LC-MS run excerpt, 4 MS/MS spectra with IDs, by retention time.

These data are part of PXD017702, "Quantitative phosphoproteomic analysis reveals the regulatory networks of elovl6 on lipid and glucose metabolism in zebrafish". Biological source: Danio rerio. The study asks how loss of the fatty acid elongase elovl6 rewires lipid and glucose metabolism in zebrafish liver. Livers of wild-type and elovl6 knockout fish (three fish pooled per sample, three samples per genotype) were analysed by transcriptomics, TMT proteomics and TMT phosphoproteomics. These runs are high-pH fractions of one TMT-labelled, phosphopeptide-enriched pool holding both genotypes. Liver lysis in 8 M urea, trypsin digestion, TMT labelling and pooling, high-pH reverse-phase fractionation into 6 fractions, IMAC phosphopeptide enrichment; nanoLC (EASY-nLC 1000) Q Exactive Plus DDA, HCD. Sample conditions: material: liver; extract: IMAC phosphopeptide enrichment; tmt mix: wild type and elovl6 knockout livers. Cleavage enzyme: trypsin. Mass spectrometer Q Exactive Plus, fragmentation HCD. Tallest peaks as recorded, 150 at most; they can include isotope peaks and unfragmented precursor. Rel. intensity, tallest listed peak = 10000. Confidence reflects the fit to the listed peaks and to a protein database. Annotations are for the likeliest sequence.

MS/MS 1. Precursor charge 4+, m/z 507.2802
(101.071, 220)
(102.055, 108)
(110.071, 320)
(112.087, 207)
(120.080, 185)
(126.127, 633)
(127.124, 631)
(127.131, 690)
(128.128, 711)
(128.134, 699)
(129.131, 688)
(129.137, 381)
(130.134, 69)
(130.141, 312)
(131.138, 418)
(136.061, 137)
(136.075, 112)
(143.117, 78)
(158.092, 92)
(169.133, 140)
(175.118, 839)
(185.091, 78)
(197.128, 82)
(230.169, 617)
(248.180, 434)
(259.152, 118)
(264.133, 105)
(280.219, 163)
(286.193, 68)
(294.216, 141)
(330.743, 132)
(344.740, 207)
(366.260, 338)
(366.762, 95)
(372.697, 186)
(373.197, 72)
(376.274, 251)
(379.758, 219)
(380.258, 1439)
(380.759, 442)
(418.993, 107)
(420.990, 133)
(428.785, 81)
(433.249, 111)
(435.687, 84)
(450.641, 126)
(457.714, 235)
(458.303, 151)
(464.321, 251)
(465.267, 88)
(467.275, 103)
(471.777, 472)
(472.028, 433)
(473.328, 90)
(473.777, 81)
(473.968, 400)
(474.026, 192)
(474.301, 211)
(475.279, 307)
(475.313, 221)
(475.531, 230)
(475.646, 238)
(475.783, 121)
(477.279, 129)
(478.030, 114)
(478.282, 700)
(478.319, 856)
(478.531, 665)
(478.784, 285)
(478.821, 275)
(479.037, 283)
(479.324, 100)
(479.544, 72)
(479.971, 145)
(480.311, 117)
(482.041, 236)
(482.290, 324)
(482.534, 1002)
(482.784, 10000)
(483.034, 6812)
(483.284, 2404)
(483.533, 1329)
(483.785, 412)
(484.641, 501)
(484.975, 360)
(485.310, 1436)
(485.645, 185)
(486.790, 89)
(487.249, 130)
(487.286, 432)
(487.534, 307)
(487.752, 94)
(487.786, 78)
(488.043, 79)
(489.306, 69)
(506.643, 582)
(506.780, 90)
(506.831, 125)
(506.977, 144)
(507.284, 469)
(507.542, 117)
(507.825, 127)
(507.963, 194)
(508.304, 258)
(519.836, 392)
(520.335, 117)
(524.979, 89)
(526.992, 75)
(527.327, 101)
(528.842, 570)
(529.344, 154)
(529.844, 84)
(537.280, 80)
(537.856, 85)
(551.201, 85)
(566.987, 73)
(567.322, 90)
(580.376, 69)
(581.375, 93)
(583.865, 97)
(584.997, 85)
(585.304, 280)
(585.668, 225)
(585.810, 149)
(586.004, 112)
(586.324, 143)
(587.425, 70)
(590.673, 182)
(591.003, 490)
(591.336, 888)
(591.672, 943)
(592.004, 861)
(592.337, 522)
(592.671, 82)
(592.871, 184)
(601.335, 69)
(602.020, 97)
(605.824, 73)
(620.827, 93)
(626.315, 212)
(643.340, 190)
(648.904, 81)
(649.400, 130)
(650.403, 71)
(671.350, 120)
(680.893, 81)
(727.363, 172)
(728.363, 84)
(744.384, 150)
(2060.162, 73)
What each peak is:
- 175.118: y1 +R
- 259.152: y3(2+) +WR
- 587.425: b1 +(tmt)-K(tmt)
- 294.216: b1(2+)
- 344.740: b2(2+) +T
- 380.258: b3(2+) +A
- 428.785: b4(2+) +P
- 478.319: b5(2+) +V
- 528.842: b6(2+) +T
- 592.871: b7(2+) +Q
- 158.092: y1-NH3
- 586.324: y4-H3PO4
- 643.340: y5-H3PO4
- 744.384: y6-H3PO4
- 372.697: y6-H3PO4(2+)
- 487.249: y8-H3PO4(2+)
- 585.304: y10-H3PO4(2+)
- 620.827: y11-H3PO4(2+)
- 671.350: y12-H3PO4(2+)
- 519.836: b6-H2O(2+)
- 583.865: b7-H2O(2+)
- 482.784: prec-H3PO4(4+)
- 169.133: int(PV-CO)
- 197.128: int(PV)
- 101.071: imm Q
- 112.087: imm R-NH3
- 230.169: intact tag
- 126.127: tag reporter
- 127.124: tag reporter
- 127.131: tag reporter
- 128.128: tag reporter
- 128.134: tag reporter
- 129.131: tag reporter
- 129.137: tag reporter
- 130.134: tag reporter
- 130.141: tag reporter
- 131.138: tag reporter
- 373.197: y6-H3PO4(2+) M+1
- 380.759: b3(2+) M+1
- 478.821: b5(2+) M+1
- 479.324: b5(2+) M+2
- 483.034: prec-H3PO4(4+) M+1
- 483.284: prec-H3PO4(4+) M+2
- 483.533: prec-H3PO4(4+) M+3
- 487.752: y8-H3PO4(2+) M+1
- 520.335: b6-H2O(2+) M+1
- 529.344: b6(2+) M+1
- 529.844: b6(2+) M+2
- 585.810: y10-H3PO4(2+) M+1
Matches:
1) (tmt)-K(tmt)TAPVTQTGS(ph)WRR (good)
Theoretical neutral mass: 2025.0927 Da | Intensity explained: 60% | Precursor neutral mass: 2025.092 Da

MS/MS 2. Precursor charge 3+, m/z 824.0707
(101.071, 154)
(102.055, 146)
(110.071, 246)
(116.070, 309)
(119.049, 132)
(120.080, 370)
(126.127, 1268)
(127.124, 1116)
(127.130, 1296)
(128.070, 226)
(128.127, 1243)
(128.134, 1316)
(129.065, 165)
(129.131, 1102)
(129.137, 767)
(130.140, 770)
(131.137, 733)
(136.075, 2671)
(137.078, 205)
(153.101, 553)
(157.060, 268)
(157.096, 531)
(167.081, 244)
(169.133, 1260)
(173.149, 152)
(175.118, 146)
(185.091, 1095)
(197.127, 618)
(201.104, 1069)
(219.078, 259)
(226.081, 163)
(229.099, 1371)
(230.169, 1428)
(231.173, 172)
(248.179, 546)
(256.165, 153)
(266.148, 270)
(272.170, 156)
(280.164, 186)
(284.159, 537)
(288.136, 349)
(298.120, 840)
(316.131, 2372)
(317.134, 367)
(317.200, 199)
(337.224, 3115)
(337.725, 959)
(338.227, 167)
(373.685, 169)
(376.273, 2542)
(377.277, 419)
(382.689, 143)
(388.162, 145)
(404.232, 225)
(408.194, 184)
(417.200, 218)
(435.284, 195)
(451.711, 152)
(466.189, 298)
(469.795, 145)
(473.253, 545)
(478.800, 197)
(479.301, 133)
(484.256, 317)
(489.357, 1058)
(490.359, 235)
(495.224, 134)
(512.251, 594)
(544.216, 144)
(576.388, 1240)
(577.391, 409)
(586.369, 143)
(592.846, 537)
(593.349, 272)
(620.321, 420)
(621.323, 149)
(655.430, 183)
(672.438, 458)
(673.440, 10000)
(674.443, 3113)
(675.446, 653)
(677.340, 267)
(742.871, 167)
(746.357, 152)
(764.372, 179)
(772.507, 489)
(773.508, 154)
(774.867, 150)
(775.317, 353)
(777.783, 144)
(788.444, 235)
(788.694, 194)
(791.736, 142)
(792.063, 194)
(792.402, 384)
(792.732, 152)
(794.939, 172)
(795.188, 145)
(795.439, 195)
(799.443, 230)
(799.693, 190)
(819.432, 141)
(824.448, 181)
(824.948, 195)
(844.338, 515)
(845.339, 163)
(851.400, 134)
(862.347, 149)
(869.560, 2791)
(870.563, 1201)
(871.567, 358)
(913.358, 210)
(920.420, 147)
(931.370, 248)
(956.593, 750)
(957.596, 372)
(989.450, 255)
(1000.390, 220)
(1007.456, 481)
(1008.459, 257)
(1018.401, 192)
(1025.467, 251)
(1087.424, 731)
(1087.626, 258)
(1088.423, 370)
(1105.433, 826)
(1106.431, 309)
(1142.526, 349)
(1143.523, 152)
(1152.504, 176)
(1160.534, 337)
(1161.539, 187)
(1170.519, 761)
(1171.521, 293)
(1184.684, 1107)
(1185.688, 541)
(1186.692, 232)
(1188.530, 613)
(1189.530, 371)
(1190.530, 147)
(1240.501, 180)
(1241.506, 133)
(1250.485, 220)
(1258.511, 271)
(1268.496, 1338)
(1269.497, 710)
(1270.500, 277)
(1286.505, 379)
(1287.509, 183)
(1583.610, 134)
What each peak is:
- 376.273: y1 +K(tmt)
- 489.357: y2 +I
- 576.388: y3 +S
- 673.440: y4 +P
- 337.224: y4(2+)
- 772.507: y5 +V
- 869.560: y6 +P
- 435.284: y6(2+)
- 956.593: y7 +S
- 478.800: y7(2+)
- 1087.626: y8 +M
- 1184.684: y9 +P
- 592.846: y9(2+)
- 317.200: b1 +(tmt)-S
- 404.232: b2 +S
- 775.317: b5 +S(ph)FG
- 862.347: b6 +S
- 1286.505: b10
- 655.430: y4-H2O
- 469.795: y7-H2O(2+)
- 473.253: b3-H3PO4
- 620.321: b4-H3PO4
- 677.340: b5-H3PO4
- 764.372: b6-H3PO4
- 844.338: b6-H2O
- 851.400: b7-H3PO4
- 931.370: b7-H2O
- 1018.401: b8-H2O
- 1025.467: b9-H3PO4
- 1105.433: b9-H2O
- 1188.530: b10-H3PO4
- 1268.496: b10-H2O
- 1583.610: b13-H2O
- 1258.511: a10
- 157.096: int(SP-CO)
- 167.081: int(SP-H2O)
- 169.133: int(PV-CO)
- 185.091: int(SP)
- 197.127: int(PV)
- 201.104: int(PM-CO)
- 219.078: int(MS)
- 229.099: int(PM)
- 266.148: int(SPV-H2O)
- 284.159: int(SPV)
- 298.120: int(PMS-H2O)
- 316.131: int(PMS)
- 512.251: int(PMSPV)
- 120.080: imm F
- 136.075: imm Y
- 230.169: intact tag
- 126.127: tag reporter
- 127.124: tag reporter
- 127.130: tag reporter
- 128.127: tag reporter
- 128.134: tag reporter
- 129.131: tag reporter
- 129.137: tag reporter
- 130.140: tag reporter
- 131.137: tag reporter
- 137.078: imm Y M+1
- 231.173: intact tag M+1
- 317.134: int(PMS) M+1
- 337.725: y4(2+) M+1
- 338.227: y4(2+) M+2
- 377.277: y1 M+1
- 479.301: y7(2+) M+1
- 490.359: y2 M+1
- 577.391: y3 M+1
- 593.349: y9(2+) M+1
- 621.323: b4-H3PO4 M+1
- 674.443: y4 M+1
- 675.446: y4 M+2
- 773.508: y5 M+1
- 845.339: b6-H2O M+1
- 870.563: y6 M+1
- 871.567: y6 M+2
- 957.596: y7 M+1
- 1106.431: b9-H2O M+1
- 1185.688: y9 M+1
- 1186.692: y9 M+2
- 1189.530: b10-H3PO4 M+1
- 1190.530: b10-H3PO4 M+2
- 1269.497: b10-H2O M+1
- 1270.500: b10-H2O M+2
- 1287.509: b10 M+1
Matches:
1) (tmt)-SSS(ph)FGSSSSYPMSPVPSIK(tmt) (good)
2) (tmt)-SS(ph)SFGSSSSYPMSPVPSIK(tmt) (speculative)
Theoretical neutral mass: 2469.1904 Da | Intensity explained: 82% | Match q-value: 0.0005 | Precursor neutral mass: 2469.190 Da

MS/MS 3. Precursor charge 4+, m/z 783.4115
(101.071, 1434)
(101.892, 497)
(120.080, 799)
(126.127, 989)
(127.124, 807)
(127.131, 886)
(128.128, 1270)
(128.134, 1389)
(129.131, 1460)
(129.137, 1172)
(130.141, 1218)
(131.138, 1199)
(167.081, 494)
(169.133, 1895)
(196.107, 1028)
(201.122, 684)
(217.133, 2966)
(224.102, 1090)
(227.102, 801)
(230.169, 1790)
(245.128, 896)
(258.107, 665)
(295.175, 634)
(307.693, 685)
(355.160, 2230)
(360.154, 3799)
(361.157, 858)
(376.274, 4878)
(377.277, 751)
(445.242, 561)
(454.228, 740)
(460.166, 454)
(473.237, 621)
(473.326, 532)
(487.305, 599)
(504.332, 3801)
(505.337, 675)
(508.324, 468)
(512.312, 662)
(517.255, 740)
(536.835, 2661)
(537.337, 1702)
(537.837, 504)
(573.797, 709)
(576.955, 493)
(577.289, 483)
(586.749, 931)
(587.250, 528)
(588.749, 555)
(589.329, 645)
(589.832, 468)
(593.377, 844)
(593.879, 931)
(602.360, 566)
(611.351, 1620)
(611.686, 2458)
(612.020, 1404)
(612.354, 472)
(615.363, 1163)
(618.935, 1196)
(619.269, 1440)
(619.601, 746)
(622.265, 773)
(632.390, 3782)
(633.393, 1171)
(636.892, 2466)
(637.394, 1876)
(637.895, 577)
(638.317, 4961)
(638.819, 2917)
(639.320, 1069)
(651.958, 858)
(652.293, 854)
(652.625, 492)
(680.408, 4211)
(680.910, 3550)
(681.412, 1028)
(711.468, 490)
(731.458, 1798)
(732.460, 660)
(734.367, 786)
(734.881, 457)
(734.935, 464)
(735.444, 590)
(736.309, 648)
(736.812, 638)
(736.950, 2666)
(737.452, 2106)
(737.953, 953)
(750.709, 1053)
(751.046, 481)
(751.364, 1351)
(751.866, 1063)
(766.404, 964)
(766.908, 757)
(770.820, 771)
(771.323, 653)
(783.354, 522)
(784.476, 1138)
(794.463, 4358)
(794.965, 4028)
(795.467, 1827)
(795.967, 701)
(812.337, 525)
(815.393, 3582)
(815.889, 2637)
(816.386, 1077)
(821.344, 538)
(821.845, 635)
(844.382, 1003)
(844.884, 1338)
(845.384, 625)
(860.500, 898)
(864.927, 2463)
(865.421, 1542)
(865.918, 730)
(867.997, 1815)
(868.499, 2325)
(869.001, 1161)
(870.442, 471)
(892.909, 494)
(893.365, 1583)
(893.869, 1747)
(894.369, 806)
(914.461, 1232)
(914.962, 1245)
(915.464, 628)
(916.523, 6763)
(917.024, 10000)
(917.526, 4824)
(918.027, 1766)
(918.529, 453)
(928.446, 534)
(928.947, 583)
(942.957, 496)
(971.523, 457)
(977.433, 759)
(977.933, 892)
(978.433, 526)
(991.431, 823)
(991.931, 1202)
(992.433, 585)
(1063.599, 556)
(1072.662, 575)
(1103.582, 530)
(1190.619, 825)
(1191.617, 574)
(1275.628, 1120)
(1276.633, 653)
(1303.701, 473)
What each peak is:
- 376.274: y1 +K(tmt)
- 504.332: y2 +Q
- 632.390: y3 +Q
- 731.458: y4 +V
- 860.500: y5 +E
- 1103.582: y7 +DQ
- 1190.619: y8 +S
- 1303.701: y9 +L
- 517.255: b6(2+)
- 573.797: b7(2+) +L
- 1275.628: b8 +E
- 638.317: b8(2+)
- 751.364: b10(2+) +PE
- 815.393: b11(2+) +Q
- 864.927: b12(2+) +V
- 914.461: b13(2+) +V
- 487.305: y2-NH3
- 615.363: y3-NH3
- 971.523: y6-NH3
- 602.360: b3-H2O
- 355.160: int(PEQ)
- 454.228: int(PEQV)
- 460.166: int(SDQE)
- 101.071: imm Q
- 120.080: imm F
- 230.169: intact tag
- 126.127: tag reporter
- 127.124: tag reporter
- 127.131: tag reporter
- 128.128: tag reporter
- 128.134: tag reporter
- 129.131: tag reporter
- 129.137: tag reporter
- 130.141: tag reporter
- 131.138: tag reporter
- 377.277: y1 M+1
- 505.337: y2 M+1
- 633.393: y3 M+1
- 638.819: b8(2+) M+1
- 639.320: b8(2+) M+2
- 732.460: y4 M+1
- 751.866: b10(2+) M+1
- 815.889: b11(2+) M+1
- 816.386: b11(2+) M+2
- 865.421: b12(2+) M+1
- 865.918: b12(2+) M+2
- 914.962: b13(2+) M+1
- 915.464: b13(2+) M+2
- 1191.617: y8 M+1
- 1276.633: b8 M+1
Matches:
1) (tmt)-RFSGIY(ph)LEPEQVVLSDQEVQQK(tmt) (good)
2) (tmt)-RFS(ph)GIYLEPEQVVLSDQEVQQK(tmt) (speculative)
Theoretical neutral mass: 3129.6153 Da | Intensity explained: 35% | Precursor neutral mass: 3129.617 Da

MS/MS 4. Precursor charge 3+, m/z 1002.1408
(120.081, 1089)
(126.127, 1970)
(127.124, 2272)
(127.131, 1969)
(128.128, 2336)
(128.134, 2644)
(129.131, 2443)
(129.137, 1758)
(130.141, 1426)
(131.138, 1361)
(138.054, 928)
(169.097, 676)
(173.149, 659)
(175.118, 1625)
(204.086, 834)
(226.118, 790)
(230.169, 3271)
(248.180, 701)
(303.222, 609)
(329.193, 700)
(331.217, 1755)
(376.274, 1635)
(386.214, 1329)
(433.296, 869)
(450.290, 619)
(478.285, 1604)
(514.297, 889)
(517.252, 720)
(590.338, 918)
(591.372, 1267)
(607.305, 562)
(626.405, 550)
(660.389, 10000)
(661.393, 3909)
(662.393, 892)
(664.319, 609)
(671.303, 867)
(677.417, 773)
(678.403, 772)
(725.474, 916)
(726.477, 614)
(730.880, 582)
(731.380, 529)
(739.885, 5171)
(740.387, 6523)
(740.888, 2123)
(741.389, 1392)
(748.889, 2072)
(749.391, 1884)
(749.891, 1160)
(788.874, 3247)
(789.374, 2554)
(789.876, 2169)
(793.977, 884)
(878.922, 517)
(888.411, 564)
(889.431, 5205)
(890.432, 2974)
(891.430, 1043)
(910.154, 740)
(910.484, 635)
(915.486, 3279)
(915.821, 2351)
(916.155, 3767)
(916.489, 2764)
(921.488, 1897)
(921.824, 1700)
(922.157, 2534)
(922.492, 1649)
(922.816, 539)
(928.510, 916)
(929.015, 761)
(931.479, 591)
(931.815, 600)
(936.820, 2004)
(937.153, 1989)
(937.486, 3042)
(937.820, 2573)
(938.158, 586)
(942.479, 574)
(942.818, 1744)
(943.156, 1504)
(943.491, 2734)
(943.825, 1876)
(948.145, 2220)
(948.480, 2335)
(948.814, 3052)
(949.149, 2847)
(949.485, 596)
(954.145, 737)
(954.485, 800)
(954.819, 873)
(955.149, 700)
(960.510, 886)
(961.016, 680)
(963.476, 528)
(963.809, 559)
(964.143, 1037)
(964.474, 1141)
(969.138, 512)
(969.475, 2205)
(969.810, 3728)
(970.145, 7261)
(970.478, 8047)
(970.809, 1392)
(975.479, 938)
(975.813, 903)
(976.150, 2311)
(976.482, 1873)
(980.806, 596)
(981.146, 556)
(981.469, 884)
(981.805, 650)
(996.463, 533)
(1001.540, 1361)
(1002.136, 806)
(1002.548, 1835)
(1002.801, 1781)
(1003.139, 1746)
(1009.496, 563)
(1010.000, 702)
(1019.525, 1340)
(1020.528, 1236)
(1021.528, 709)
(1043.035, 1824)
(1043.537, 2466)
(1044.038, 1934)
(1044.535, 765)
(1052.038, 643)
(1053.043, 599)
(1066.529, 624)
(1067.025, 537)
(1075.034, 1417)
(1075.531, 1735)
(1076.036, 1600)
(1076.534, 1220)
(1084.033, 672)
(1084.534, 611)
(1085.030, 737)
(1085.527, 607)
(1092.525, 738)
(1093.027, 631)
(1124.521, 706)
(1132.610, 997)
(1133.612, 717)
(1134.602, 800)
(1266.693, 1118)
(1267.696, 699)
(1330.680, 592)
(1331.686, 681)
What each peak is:
- 175.118: y1 +R
- 329.193: y3 +PG
- 386.214: y4 +G
- 517.252: y5 +M
- 664.319: y6 +F
- 889.431: y8 +PQ
- 788.874: y14(2+)
- 331.217: b1 +(tmt)-T
- 478.285: b2 +F
- 591.372: b3 +L
- 739.885: y14-H3PO4(2+)
- 1075.034: y20-H3PO4(2+)
- 660.389: b4-H3PO4
- 1330.680: b10-H3PO4
- 1009.496: b16-H3PO4(2+)
- 303.222: a1
- 450.290: a2
- 969.475: prec-H3PO4(3+)
- 980.806: prec-CH4SO(3+)
- 996.463: prec-NH3(3+)
- 1002.136: prec(3+)
- 671.303: int(PPTLM(ox)D)
- 120.081: imm F
- 230.169: intact tag
- 126.127: tag reporter
- 127.124: tag reporter
- 127.131: tag reporter
- 128.128: tag reporter
- 128.134: tag reporter
- 129.131: tag reporter
- 129.137: tag reporter
- 130.141: tag reporter
- 131.138: tag reporter
- 661.393: b4-H3PO4 M+1
- 662.393: b4-H3PO4 M+2
- 740.387: y14-H3PO4(2+) M+1
- 740.888: y14-H3PO4(2+) M+2
- 741.389: y14-H3PO4(2+) M+3
- 789.374: y14(2+) M+1
- 789.876: y14(2+) M+2
- 890.432: y8 M+1
- 891.430: y8 M+2
- 969.810: prec-H3PO4(3+) M+1
- 970.145: prec-H3PO4(3+) M+2
- 970.478: prec-H3PO4(3+) M+3
- 981.146: prec-CH4SO(3+) M+1
- 1010.000: b16-H3PO4(2+) M+1
- 1075.531: y20-H3PO4(2+) M+1
- 1076.036: y20-H3PO4(2+) M+2
- 1076.534: y20-H3PO4(2+) M+3
- 1331.686: b10-H3PO4 M+1
Matches:
1) (tmt)-TFLS(ph)PPTLM(ox)DGPPRLS(ph)PQFMGPGR (firm)
Theoretical neutral mass: 3003.3992 Da | Intensity explained: 48% | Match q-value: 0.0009 | Precursor neutral mass: 3003.401 Da